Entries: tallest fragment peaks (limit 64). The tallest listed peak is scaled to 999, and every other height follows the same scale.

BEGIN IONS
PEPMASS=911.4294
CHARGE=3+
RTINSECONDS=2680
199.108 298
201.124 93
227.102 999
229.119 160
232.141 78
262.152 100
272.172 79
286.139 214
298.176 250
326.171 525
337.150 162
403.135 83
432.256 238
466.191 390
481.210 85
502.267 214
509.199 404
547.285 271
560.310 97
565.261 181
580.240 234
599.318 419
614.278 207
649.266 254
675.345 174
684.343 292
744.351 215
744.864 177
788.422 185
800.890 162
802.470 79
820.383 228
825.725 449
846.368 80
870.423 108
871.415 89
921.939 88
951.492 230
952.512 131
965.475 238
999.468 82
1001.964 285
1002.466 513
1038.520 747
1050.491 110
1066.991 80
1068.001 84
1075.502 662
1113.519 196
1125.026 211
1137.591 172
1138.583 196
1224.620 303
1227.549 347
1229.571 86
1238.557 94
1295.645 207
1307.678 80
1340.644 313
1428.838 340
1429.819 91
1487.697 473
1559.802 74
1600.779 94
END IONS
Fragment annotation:
262.152,y(2)
286.139,internal-DAV
326.171,internal-PEV
337.150,b(3)-NH3
432.256,y(4)
466.191,b(4)-NH3
547.285,y(5)
565.261,b(5)-NH3
614.278,y(10)^2
684.343,y(6)
744.351,y(12)^2
800.890,y(13)^2
825.725,y(20)^3
870.423,y(7)
921.939,y(15)^2
999.468,y(8)
1001.964,y(16)^2
1002.466,y(16)^2 M+1
1066.991,y(17)-NH3^2
1075.502,y(17)^2
1113.519,y(9)
1125.026,y(18)^2
1227.549,y(10)
1229.571,y(20)-NH3^2
1340.644,y(11)
1487.697,y(12)
1600.779,y(13)
Possible peptides:
- QQPEVFC[Carbamidomethyl]NQIFINNEWHDAVSR isolated at M+1, probability 0.90
Elemental formula: C120H175N35O37S
Calculated mass: 2730.2609 Da
Bond coverage: 16 of 21
From protein: Aldehyde dehydrogenase, mitochondrial (ALDH2, P05091)
Taxon: Homo sapiens
Precursor neutral mass: 2731.266 Da (M+1 peak)

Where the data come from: The sample was taken from Homo sapiens. Sample details: run type: fraction series; strain: MHCC97H; material: cells; health: hepatocellular carcinoma; method: Q Exactive, data-dependent LC-MS/MS; fraction: fraction 9. Fragmentation technique: HCD.